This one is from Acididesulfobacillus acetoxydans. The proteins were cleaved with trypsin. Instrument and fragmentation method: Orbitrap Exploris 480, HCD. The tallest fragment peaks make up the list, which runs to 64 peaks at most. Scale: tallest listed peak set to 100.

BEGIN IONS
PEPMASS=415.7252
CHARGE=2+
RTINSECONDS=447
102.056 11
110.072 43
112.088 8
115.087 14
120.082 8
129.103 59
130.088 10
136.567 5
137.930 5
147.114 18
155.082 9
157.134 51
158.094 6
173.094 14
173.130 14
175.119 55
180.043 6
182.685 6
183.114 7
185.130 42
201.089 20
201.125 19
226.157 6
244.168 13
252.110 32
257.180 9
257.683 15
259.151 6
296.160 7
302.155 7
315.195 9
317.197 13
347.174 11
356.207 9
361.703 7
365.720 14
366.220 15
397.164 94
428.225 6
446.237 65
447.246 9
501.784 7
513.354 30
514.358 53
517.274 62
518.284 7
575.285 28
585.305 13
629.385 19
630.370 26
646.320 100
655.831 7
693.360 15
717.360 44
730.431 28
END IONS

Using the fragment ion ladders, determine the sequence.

The precursor's neutral mass is 829.436 Da, given m/z 415.7252 and charge 2+.

The y series is read from the C-terminus and starts from water plus a proton (19.018):
y1 175.119: +156.101 = R
y3 347.174: +172.055 = a mass that would fit D + G
y4 446.237: +99.063 = V
y5 575.285: +129.048 = E
y6 646.320: +71.035 = A
y7 717.360: +71.040 = A
Whole peptide (MH+) minus the last y ion: 113.08 = L/I

Combined: LAAEV{172.055}R. These steps give only the mass of each gap. Read L as L or I.

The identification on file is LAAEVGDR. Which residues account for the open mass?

Gap 172.055 -> GD (172.048)
The whole peptide comes to 829.429 Da, against 829.436 measured.

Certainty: 0.99
Interpreted peaks: y1 = 175.119; y3 = 347.174; y4 = 446.237; y5 = 575.285; y6 = 646.320; y7 = 717.360; b2 = 185.130; y1-NH3 = 158.094; y4-H2O = 428.225; a2 = 157.134; Imm-E = 102.056; Imm-R-NH3 = 112.088